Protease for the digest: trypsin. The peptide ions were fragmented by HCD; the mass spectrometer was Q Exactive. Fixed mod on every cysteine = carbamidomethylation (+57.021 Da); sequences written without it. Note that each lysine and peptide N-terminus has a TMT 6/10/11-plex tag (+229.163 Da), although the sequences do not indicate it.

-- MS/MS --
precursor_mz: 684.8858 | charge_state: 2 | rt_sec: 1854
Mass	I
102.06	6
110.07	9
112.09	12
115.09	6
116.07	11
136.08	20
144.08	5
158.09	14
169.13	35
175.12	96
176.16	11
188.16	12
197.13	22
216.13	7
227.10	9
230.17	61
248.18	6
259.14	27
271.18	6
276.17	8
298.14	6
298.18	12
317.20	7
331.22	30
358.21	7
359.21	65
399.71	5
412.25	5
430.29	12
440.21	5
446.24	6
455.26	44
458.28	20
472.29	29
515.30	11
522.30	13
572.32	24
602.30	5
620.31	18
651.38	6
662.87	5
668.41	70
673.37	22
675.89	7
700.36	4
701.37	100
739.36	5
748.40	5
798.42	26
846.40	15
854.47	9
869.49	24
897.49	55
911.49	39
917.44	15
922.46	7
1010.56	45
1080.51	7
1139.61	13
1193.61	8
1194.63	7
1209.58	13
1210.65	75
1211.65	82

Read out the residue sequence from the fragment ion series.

From precursor m/z 684.8858 and charge 2+, the neutral mass comes to 1367.757 Da.

y ions read from the C-terminal end; the starting point is water plus a proton (19.018):
y1 175.12: +156.10 = R
y2 276.17: +101.05 = T
y4 472.29: +196.12 = possibly P + V (order not shown)
y6 668.41: +196.12 = possibly P + V (order not shown)
y(n) 854.47: +186.06 = possibly W, or A + D, or E + G (order not shown)
y(n) 911.49: +57.02 = G
y(n) 1010.56: +99.07 = V
Difference between MH+ and the last y ion: 358.20 = E with the terminal +229.16

b ladder, read from the N-terminal end, beginning with a proton (1.007):
b1 359.21: +358.20 = E with the terminal +229.16
b2 458.28: +99.07 = V
b3 515.30: +57.02 = G
b4 572.32: +57.02 = G
b5 701.37: +129.05 = E
b6 798.42: +97.05 = P
b7 897.49: +99.07 = V

These singly charged ions give only part of the sequence: EVGGEPV<gap 196.12>TR.

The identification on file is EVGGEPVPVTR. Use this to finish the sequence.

196.12 = PV (calculated 196.121)
The whole peptide comes to 1367.761 Da, against 1367.757 measured.

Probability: 0.99
Assignments:
b5+	701.37
y1+	175.12
y6+	668.41
b1+	359.21
cleaved tag	230.17
b7+	897.49
y10+	1010.56
y4-NH3+	455.26
y9+	911.49
internal PV-CO	169.13
a1+	331.22
y4+	472.29
y2-NH3+	259.14
b6+	798.42
a7+	869.49
b4+	572.32
a5+	673.37
internal PV	197.13
b2+	458.28
y1-NH3+	158.09
internal PVT	298.18
a2+	430.29
R-NH3 immonium	112.09
b3+	515.30
y8+	854.47
internal EP	227.10
y2+	276.17
y3-NH3+	358.21
parent-H2O++	675.89
y6-NH3+	651.38
E immonium	102.06